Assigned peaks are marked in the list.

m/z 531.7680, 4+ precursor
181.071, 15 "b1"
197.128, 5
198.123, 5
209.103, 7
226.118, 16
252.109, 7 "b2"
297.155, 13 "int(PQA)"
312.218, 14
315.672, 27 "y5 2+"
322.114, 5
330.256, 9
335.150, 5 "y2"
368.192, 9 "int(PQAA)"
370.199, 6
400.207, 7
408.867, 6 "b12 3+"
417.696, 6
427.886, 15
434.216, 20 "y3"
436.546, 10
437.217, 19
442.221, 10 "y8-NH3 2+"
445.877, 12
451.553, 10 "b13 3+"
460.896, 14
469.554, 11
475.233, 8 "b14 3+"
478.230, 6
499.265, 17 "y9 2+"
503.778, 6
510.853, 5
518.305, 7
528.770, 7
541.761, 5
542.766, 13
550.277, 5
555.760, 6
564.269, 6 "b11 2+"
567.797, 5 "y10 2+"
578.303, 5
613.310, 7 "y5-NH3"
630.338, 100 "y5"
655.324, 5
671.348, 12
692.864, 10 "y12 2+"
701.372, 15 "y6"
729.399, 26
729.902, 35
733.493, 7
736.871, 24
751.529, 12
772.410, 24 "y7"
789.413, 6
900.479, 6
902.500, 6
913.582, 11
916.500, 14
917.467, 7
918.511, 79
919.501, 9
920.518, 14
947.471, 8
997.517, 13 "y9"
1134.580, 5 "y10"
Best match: [Carbamyl]-HASGGSTVHIHPQAAPVVC[Carbamidomethyl]R
Probability: 0.99
Other contenders: none close
Formula: C89H142N32O27S
Protein's organism: Homo sapiens

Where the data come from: Sample organism: Homo sapiens. Sample conditions: strain: BT-474; material: cultured breast cancer cells; extract: full proteome, hydrophilic strong anion exchange fractionation; fraction: 1. The proteins were cleaved with trypsin. The technique used to fragment the peptides was HCD.